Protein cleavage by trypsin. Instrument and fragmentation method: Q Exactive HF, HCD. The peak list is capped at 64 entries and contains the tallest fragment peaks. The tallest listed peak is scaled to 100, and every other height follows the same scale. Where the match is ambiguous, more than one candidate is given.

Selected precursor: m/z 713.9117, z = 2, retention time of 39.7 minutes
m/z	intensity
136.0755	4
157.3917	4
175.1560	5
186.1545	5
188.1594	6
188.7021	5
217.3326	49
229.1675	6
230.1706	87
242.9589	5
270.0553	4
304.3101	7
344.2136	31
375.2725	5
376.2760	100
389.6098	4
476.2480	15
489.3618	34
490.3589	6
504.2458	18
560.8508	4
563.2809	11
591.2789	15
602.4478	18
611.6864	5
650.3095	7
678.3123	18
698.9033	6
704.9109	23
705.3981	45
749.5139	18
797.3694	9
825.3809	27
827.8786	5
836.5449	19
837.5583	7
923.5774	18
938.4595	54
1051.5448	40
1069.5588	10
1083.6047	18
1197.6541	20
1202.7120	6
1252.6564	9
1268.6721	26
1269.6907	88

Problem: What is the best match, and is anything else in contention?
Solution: (tmt)-NC(cam)SSFLIK(tmt)
How sure: 99%

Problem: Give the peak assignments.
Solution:
376.2760 y1
230.1706 whole tag
938.4595 b6
705.3981 parent-17^2
1051.5448 b7
489.3618 y2
344.2136 b1
825.3809 b5
704.9109 parent-18^2
836.5449 y5
678.3123 b4
923.5774 y6
602.4478 y3
1083.6047 y7
504.2458 b2
749.5139 y4
476.2480 a2
591.2789 b3
563.2809 a3
650.3095 a4

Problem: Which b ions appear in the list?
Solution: b1, b2, b3, b4, b5, b6 and b7.

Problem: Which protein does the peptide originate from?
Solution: Large ribosomal subunit protein eL28 (Rpl28, P17702), residues 12 to 19 (not unique: other genes encoding it, 3).